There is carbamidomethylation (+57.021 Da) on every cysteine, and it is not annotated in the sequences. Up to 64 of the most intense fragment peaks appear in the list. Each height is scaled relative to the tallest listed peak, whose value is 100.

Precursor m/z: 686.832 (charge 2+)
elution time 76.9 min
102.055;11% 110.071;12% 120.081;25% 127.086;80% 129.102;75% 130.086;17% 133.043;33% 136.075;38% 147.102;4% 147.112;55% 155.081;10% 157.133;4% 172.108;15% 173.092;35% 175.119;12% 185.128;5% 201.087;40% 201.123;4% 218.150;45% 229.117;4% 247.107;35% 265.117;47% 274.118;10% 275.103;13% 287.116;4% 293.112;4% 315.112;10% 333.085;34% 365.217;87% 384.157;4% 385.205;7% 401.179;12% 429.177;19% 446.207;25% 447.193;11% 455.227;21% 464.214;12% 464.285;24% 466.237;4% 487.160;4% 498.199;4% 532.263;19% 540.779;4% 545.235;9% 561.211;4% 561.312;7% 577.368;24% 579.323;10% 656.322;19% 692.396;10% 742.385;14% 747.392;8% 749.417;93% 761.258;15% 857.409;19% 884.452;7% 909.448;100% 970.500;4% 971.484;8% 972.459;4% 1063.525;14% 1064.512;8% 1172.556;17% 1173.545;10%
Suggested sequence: EYK[Carbamyl]CGDLVFAK, 98%
Mods: carbamylation on K3
Chemical formula: C61H93N15O19S
Explained intensity: 63%
Bond coverage: 9 of 10
Source protein: Hepatoma-derived growth factor (HDGF, P51858)
Taxon: Homo sapiens
Precursor neutral mass: 1371.649 Da
Order taken from the database: E1-Y2
Peak identities: a1 = 102.06 | imm. F = 120.08 | y1-H2O = 129.10 | y1-NH3 = 130.09 | imm. C(cam) = 133.04 | imm. Y = 136.08 | y1 = 147.11 | y2-NH3 = 201.12 | y2 = 218.15 | int. DL = 229.12 | a2 = 265.12 | b2-H2O = 275.10 | b2 = 293.11 | int. CGD = 333.09 | y3 = 365.22 | int. GDLV = 385.21 | b3-H2O = 446.21 | y8++ = 455.23 | b3 = 464.21 | y4 = 464.29 | y9-NH3++ = 532.26 | y9++ = 540.78 | y5 = 577.37 | y6 = 692.40 | y7 = 749.42 | y8 = 909.45 | y9-NH3 = 1063.53
Probably co-isolated: AEEASHWLWSR, charge 2, m/z 686.33; its peaks: y1 = 175.12 | b2 = 201.09 | y4 = 561.31 | y5 = 747.39 | y6 = 884.45 | y7 = 971.48

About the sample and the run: organism=Homo sapiens. Conditions of this sample: strain: LoVo. Proteolysis: trypsin. Precursors were fragmented using HCD.